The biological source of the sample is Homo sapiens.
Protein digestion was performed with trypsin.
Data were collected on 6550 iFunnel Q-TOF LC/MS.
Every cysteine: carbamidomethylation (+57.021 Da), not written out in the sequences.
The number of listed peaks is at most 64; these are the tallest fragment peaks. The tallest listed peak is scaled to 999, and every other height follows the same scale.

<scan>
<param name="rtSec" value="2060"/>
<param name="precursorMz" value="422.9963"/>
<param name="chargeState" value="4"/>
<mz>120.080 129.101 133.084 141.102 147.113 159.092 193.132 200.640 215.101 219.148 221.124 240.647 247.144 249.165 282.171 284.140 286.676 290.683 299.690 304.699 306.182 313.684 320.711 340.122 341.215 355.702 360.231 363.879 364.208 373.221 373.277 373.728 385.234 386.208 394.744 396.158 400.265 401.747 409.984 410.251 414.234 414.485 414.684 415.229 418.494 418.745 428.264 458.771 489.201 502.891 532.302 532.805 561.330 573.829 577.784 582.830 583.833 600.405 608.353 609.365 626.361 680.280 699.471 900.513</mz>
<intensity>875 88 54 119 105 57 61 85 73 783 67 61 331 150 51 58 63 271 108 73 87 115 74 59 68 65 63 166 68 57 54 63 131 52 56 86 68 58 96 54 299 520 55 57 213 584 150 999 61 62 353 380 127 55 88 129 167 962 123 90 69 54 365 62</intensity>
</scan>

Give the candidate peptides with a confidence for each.
KLWPTFFERPLVR (high, 99%)

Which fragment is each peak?
458.771 y7(2+), 120.080 imm F, 418.745 precursor-17(4+), 532.805 y8(2+)+i, 532.302 y8(2+), 418.494 precursor-18(4+), 428.264 b3, 385.234 y6(2+), 582.830 y9(2+), 608.353 b5-18, 313.684 b5(2+), 306.182 y7(3+), 320.711 y5(2+), 626.361 b5, 400.265 a3, 159.092 imm W, 573.829 y9-18(2+), 410.251 b3-18

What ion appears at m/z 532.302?
You are looking at y8(2+) at m/z 532.302, which corresponds to the last 8 residues (FFERPLVR), charge 2+.

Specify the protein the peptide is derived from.
Aldo-keto reductase family 1 member B10 (AKR1B10, O60218), residues 78 to 90.

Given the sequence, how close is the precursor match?
Error in ppm: -0.1 (calculated m/z 422.9963).

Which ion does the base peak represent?
The signal at m/z 458.771 corresponds to y7(2+), namely the last 7 residues (FERPLVR), charge 2+.